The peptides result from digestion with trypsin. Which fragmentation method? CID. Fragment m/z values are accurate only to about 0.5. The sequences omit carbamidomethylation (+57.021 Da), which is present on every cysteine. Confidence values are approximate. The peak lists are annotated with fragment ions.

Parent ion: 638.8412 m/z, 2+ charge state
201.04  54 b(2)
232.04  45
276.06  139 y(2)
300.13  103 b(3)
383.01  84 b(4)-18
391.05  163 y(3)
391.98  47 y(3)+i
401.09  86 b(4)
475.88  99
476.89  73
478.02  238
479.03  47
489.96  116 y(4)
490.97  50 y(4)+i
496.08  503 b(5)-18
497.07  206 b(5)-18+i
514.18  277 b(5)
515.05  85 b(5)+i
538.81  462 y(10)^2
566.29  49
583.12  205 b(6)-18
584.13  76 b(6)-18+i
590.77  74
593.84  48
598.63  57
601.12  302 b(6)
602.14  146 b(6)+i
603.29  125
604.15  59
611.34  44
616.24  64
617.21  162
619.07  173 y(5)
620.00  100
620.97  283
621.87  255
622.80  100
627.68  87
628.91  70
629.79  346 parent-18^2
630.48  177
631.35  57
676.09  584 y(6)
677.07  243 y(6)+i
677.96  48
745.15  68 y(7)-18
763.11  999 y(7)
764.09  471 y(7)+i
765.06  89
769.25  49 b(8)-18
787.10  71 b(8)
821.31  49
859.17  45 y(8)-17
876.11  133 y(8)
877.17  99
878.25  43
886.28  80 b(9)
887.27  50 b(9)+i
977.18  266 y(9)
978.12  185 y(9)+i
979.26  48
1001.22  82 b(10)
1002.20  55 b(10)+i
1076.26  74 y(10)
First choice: SLVTLSGEVDTR
Confidence: 99%
Mods: none
Chemical formula: C53H93N15O21
Theoretical neutral mass: 1275.6670 Da
Precursor error: +0.6 ppm
Share of listed intensity explained: 72%
Bond coverage: 9 of 11
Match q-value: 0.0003
Observed mass: 1275.668 Da
Order taken from the database: S1-L2, T11-R12